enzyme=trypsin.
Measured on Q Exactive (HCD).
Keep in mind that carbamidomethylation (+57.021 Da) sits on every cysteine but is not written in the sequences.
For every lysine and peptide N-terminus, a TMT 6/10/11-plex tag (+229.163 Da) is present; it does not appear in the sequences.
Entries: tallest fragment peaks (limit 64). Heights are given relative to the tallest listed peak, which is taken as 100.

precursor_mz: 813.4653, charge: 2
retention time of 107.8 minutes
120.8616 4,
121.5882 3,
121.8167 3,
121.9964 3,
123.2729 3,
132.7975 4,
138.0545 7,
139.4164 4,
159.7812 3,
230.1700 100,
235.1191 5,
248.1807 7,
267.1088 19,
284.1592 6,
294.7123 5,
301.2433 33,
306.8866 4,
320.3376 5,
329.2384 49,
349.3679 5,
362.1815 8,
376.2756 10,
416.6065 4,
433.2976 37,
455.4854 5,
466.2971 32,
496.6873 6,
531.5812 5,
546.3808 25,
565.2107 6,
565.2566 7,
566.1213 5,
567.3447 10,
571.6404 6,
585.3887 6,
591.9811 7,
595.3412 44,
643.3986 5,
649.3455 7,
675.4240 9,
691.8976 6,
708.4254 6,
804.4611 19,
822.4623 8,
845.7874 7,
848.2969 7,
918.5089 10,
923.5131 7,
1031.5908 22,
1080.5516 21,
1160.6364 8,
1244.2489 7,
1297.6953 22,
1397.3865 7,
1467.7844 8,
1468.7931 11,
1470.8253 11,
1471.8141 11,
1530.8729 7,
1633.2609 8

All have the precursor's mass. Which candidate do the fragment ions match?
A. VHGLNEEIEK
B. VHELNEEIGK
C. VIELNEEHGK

Selected: B, VHELNEEIGK. Per candidate, the matched b and y ions number 6 for A, 16 for B and 5 for C.

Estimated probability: 0.99
Identified fragments:
m/z 230.1700: intact tag
m/z 267.1088: int HE
m/z 301.2433: a1
m/z 329.2384: b1
m/z 376.2756: y1
m/z 433.2976: y2
m/z 466.2971: b2
m/z 546.3808: y3
m/z 567.3447: a3
m/z 595.3412: b3
m/z 649.3455: y9++
m/z 675.4240: y4
m/z 708.4254: b4
m/z 804.4611: y5
m/z 822.4623: b5
m/z 918.5089: y6
m/z 1031.5908: y7
m/z 1080.5516: b7
m/z 1160.6364: y8
m/z 1297.6953: y9